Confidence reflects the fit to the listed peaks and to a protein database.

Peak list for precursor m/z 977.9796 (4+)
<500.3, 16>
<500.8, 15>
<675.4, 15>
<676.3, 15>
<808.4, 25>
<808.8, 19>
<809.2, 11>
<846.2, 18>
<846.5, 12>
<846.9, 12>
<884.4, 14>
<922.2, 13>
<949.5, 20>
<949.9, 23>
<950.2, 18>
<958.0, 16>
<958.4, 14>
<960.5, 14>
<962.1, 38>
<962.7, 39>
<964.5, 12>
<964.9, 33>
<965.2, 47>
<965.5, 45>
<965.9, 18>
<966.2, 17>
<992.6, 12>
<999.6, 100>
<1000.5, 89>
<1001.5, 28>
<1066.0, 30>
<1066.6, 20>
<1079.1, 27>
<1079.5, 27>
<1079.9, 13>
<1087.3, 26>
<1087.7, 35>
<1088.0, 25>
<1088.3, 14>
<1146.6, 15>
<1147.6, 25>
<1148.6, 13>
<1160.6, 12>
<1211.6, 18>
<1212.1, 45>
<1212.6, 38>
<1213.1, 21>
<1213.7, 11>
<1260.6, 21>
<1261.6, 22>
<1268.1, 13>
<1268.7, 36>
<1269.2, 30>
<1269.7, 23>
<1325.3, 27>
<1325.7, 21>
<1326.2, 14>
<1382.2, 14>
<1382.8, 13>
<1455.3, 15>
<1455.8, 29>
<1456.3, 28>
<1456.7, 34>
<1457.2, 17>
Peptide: (itraq8)-ADN(deam)NFNK(itraq8)EQQNAFYEILNM(ox)PNLNEEQR 20% / (itraq8)-ADNN(deam)FNK(itraq8)EQQNAFYEILNM(ox)PNLNEEQR 20% / (itraq8)-ADNNFN(deam)K(itraq8)EQQNAFYEILNM(ox)PNLNEEQR 20% / (itraq8)-ADNNFNK(itraq8)EQQN(deam)AFYEILNM(ox)PNLNEEQR 10%
Marked peaks (top candidate): [(500.3, "y8^2"), (675.4, "y5"), (808.4, "y13^2"), (884.4, "y7-H2O"), (964.5, "b6-NH3"), (992.6, "b12^2"), (999.6, "y8"), (1066.0, "b13^2"), (1146.6, "y9"), (1147.6, "b14^2"), (1212.1, "b15^2"), (1260.6, "y10"), (1268.7, "b16^2"), (1325.3, "b17^2"), (1382.2, "b18^2"), (1455.8, "b19^2 or y21-H2O^2")]

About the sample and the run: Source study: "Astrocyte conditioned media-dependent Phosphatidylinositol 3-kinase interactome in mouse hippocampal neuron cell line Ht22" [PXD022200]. The sample was obtained from Mus musculus. Protein digestion was performed with trypsin. The spectra come from Orbitrap Fusion, and fragmentation was by CID. The fragment scans are low resolution (about ±0.5 m/z).